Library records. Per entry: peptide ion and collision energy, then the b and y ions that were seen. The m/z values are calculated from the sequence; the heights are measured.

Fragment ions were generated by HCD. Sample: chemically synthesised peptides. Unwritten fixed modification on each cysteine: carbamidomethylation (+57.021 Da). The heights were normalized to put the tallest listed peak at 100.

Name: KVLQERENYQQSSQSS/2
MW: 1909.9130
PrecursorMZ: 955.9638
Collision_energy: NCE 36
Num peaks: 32
106.050 22 y1
193.082 25 y2
228.171 35 b2
321.140 44 y3
341.255 30 b3
408.173 19 y4
469.313 8 b4
495.205 16 y5
499.275 6 b8++
580.807 19 b9++
598.356 11 b5
623.263 28 y6
644.836 72 b10++
657.289 5 y11++
708.865 100 b11++
751.322 15 y7
752.381 68 b12++
754.457 25 b6
795.897 62 b13++
859.926 64 b14++
883.500 32 b7
903.442 29 b15++
914.385 6 y8
997.543 51 b8
1160.606 60 b9
1288.664 72 b10
1313.572 10 y11
1416.723 27 b11
1442.614 7 y12
1503.755 11 b12
1570.673 5 y13
1590.787 6 b13

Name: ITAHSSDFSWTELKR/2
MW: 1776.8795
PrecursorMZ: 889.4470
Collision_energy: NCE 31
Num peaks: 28
175.119 25 y1
215.139 4 b2
303.214 6 y2
416.298 10 y3
423.235 29 b4
510.267 15 b5
545.341 5 y4
597.299 4 b6
646.388 11 y5
678.333 5 y11++
712.326 16 b7
746.863 88 y12++
782.381 49 y13++
832.468 11 y6
832.905 35 y14++
859.394 8 b8
919.500 20 y7
946.427 3 b9
1066.568 38 y8
1132.506 2 b10
1181.595 20 y9
1268.627 55 y10
1355.659 100 y11
1362.596 3 b12
1475.680 3 b13
1492.718 11 y12
1563.755 6 y13
1603.775 6 b14

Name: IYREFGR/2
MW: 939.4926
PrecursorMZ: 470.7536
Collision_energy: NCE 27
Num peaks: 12
175.119 85 y1
232.140 21 y2
277.155 29 b2
332.680 86 y5++
379.209 100 y3
414.212 65 y6++
433.256 46 b3
508.251 88 y4
562.298 70 b4
664.353 70 y5
709.367 38 b5
766.388 81 b6

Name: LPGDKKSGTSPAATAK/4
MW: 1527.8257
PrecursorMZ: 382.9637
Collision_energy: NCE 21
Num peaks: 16
147.113 10 y1
195.621 7 y4++
211.144 6 b2
218.150 10 y2
279.666 41 y6++
319.198 25 y3
356.861 18 b11+++
383.193 15 b4
390.235 72 y4
440.237 5 y14+++
461.272 27 y5
472.588 39 y15+++
486.261 100 b10++
534.788 4 b11++
558.325 14 y6
570.306 29 b12++

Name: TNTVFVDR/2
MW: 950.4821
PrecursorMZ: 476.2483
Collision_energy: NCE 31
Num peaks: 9
175.119 21 y1
216.098 38 b2
290.146 6 y2
317.146 14 b3
389.214 17 y3
536.283 100 y4
635.351 42 y5
736.399 53 y6
850.442 4 y7

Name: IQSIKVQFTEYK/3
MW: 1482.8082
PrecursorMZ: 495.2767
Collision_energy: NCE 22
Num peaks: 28
147.113 1 y1
242.150 20 b2
270.637 1 y4++
310.176 7 y2
329.182 1 b3
335.218 1 b6++
344.171 1 y5++
399.248 1 b7++
408.200 1 y6++
439.219 1 y3
442.266 1 b4
457.735 1 y7++
472.782 1 b8++
521.782 6 y8++
523.306 1 b9++
540.266 1 y4
578.324 4 y9++
587.827 1 b10++
621.840 100 y10++
669.359 1 b11++
685.869 25 y11++
687.335 2 y5
797.488 1 b7
815.393 1 y6
914.462 2 y7
944.556 1 b8
1042.557 1 y8
1174.647 1 b10

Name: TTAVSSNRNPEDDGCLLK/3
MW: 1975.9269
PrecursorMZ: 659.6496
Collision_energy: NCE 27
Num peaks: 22
147.113 8 y1
187.144 1 y3++
203.103 26 b2
260.197 3 y2
274.140 16 b3
373.208 7 b4
373.281 1 y3
466.233 1 b9++
523.745 6 y9++
590.333 8 y5
705.360 8 y6
715.838 5 y12++
759.354 18 y13++
802.870 93 y14++
820.387 8 y7
852.404 47 y15++
887.923 100 y16++
931.459 4 b9
938.447 5 y17++
949.430 1 y8
1046.482 4 y9
1160.525 1 y10

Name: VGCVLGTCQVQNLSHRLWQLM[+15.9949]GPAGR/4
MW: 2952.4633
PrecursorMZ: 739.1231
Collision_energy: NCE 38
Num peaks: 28
157.097 14 b2
175.119 11 y1
232.140 4 y2
317.128 100 b3
400.230 6 y4
416.196 8 b4
457.252 16 y5
529.280 4 b5
604.287 6 y6
627.328 1 y16+++
650.851 5 y11++
717.371 6 y7
719.380 10 y12++
756.381 5 y19+++
762.896 20 y13++
784.068 2 b20+++
809.071 2 y21+++
819.438 11 y14++
846.765 2 y22+++
876.460 15 y15++
940.489 29 y16++
990.023 16 y17++
1031.509 3 y9
1054.052 9 y18++
1134.068 5 y19++
1144.593 2 y10
1184.592 3 y20++
1213.102 8 y21++

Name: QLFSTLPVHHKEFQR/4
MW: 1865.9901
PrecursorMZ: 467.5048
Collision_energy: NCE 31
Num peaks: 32
175.119 4 y1
242.150 5 b2
303.178 1 y2
327.839 1 y7+++
354.195 2 y5++
387.545 1 b10+++
389.218 3 b3
393.212 21 y9+++
422.725 12 y6++
430.907 3 y10+++
450.246 6 y3
464.590 1 y11+++
476.250 1 b4
491.254 37 y7++
493.600 2 y12+++
522.281 1 b13+++
540.789 10 y8++
577.298 3 b5
579.289 9 y4
580.814 3 b10++
589.315 100 y9++
645.857 11 y10++
690.382 1 b6
696.381 6 y11++
707.383 12 y5
709.383 5 b12++
739.897 7 y12++
813.431 1 y13++
844.442 15 y6
981.501 4 y7
1080.570 1 y8
1177.623 1 y9

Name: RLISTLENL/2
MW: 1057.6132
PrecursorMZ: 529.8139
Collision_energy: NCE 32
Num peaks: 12
132.102 28 y1
246.145 25 y2
270.192 4 b2
375.187 2 y3
383.277 14 b3
407.245 1 b7++
464.267 5 b8++
470.309 8 b4
571.356 64 b5
684.440 77 b6
813.483 100 b7
927.526 32 b8